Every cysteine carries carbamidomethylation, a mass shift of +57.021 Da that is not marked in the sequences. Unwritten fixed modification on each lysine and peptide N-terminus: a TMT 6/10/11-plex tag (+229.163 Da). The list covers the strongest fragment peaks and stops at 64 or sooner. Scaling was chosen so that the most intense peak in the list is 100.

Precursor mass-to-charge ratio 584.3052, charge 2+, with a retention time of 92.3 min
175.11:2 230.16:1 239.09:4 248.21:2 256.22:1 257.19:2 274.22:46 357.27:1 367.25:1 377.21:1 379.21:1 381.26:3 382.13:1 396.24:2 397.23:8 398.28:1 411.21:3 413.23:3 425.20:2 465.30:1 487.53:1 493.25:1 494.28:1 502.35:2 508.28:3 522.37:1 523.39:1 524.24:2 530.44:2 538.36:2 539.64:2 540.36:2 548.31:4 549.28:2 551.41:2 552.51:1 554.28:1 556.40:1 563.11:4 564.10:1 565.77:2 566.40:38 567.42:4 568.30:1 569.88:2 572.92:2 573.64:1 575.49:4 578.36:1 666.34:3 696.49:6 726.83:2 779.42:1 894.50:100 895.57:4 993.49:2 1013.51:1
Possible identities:
1) FCEIDVR (highly likely)
PTMs: only the fixed ones | Mass error: +0.1 ppm | Share of listed intensity explained: 55% | Backbone bonds with an ion: 3 of 6 | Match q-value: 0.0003 | From protein: Protein delta homolog 1 (Dlk1, Q09163) | Protein's organism: Mus musculus | Measured neutral mass: 1166.596 Da
Assignments: b5 894.50 | y2 274.22 | parent-H2O++ 575.49 | b5 13C 895.57 | b3 666.34 | y4 502.35 | y1 175.11 | b6 993.49

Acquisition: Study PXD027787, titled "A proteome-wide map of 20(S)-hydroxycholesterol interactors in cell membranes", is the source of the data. In terms of species, the sample is from Mus musculus. Conditions of this sample: strain: NIH3T3; material: cell lysate; extract: biotinylated 20(S)-hydroxycholesterol probe pulldown; method: TMT6plex labelling, real-time search. The peptides result from digestion with trypsin. The peptide ions were fragmented by CID. The fragment scans are low resolution (about ±0.5 m/z).